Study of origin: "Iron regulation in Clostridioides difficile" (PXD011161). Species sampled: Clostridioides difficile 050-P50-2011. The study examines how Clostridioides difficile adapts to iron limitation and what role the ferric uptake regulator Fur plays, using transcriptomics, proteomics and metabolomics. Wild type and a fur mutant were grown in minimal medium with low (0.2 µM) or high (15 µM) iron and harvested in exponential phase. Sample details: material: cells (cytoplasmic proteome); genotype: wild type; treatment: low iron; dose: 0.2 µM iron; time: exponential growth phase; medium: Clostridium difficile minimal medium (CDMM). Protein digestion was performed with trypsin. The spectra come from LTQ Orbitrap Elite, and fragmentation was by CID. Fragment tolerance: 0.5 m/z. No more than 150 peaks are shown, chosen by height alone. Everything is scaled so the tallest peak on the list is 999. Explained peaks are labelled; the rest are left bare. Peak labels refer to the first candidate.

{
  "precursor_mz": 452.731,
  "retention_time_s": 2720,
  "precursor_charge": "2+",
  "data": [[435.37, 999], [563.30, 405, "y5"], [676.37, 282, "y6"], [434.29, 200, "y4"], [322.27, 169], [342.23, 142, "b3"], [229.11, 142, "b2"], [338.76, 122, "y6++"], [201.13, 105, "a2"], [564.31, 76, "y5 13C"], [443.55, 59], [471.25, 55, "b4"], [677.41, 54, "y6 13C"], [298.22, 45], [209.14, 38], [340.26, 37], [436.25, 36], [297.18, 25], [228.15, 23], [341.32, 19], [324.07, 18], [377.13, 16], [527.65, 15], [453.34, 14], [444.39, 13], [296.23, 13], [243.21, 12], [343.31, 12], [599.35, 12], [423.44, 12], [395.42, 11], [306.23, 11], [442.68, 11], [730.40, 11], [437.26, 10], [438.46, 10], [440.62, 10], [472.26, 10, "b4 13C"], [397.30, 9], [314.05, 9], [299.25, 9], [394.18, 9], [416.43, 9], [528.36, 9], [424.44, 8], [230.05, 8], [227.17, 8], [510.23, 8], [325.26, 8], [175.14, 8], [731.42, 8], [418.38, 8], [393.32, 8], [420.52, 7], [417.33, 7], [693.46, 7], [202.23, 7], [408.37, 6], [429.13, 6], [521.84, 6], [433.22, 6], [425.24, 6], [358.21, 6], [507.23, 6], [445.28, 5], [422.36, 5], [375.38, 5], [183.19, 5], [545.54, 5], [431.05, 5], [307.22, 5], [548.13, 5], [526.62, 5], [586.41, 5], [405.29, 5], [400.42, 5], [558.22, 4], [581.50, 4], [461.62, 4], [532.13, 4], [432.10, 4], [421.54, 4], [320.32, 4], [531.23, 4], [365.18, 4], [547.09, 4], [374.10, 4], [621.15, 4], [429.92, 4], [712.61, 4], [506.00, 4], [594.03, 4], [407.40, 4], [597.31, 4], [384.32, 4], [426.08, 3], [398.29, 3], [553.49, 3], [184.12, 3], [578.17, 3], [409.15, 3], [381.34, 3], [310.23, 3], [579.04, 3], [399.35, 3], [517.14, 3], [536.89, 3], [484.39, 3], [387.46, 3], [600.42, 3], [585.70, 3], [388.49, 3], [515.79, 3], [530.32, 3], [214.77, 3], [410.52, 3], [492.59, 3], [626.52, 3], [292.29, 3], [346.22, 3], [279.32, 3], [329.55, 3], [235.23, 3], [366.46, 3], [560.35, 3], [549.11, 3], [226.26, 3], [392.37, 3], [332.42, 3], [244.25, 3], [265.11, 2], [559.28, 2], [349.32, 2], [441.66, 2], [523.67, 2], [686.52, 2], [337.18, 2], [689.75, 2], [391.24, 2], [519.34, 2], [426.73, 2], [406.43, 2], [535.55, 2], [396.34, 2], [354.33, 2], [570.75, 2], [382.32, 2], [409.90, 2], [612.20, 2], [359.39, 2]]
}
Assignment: DLIEGAMR
Confidence: 0.99
Close rivals: none close
PTMs: none | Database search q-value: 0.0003 | Observed mass: 903.447 Da